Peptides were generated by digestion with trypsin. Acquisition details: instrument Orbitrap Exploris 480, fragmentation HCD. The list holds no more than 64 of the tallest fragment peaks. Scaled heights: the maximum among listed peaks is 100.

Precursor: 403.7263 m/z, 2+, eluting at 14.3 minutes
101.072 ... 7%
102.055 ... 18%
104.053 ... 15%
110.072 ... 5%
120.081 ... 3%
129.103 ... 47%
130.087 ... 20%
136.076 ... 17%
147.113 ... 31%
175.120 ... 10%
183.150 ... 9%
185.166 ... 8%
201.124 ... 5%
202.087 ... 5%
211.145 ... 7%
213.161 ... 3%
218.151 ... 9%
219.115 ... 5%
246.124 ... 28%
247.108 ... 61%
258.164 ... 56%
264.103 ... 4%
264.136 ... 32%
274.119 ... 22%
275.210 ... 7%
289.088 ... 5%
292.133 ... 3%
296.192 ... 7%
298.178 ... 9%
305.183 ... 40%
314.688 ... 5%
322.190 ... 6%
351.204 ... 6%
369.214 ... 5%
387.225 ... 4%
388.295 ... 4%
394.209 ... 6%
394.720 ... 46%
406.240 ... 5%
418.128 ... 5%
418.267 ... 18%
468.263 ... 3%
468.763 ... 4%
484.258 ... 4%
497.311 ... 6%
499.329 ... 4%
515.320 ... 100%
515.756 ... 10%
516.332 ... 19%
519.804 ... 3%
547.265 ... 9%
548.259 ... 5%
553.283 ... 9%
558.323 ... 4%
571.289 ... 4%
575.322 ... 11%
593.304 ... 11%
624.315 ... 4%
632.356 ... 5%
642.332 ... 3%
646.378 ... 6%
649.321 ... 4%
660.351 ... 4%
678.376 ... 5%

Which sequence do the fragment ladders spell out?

Charge 2+ and m/z 403.7263 put the neutral mass of the precursor at 805.438 Da.

y ladder (C-terminus first), start = water + proton (19.018):
y1 147.113: +128.095 = K
y2 218.151: +71.038 = A
y3 305.183: +87.032 = S
y4 418.267: +113.084 = L/I
y5 515.320: +97.053 = P
From: last y ion; to: whole peptide (MH+); difference: 291.13 = perhaps Q + Y (order unknown)

The steps fix (291.13 Da)PLSAK, where a mass stands for residues that they leave open. I and L are not distinguished.

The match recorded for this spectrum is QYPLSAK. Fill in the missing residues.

Gap 291.13 -> QY (291.122)
Total: 805.433 Da calculated, 805.438 Da from the precursor.

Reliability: secure, 99%
Matched peaks: 515.320 is y5, 258.164 is y5^2, 129.103 is y1-H2O, 394.720 is prec-H2O^2, 305.183 is y3, 264.136 is a2, 147.113 is y1, 274.119 is b2-H2O, 130.087 is y1-NH3, 418.267 is y4, 136.076 is imm. Y, 183.150 is int(PL-CO), 298.178 is int(PLS), 218.151 is y2, 211.145 is int(PL), 101.072 is a1, 497.311 is y5-H2O, 201.124 is y2-NH3, 369.214 is int(PLSA), 484.258 is b4-H2O, 571.289 is b5-H2O, 292.133 is b2, 642.332 is b6-H2O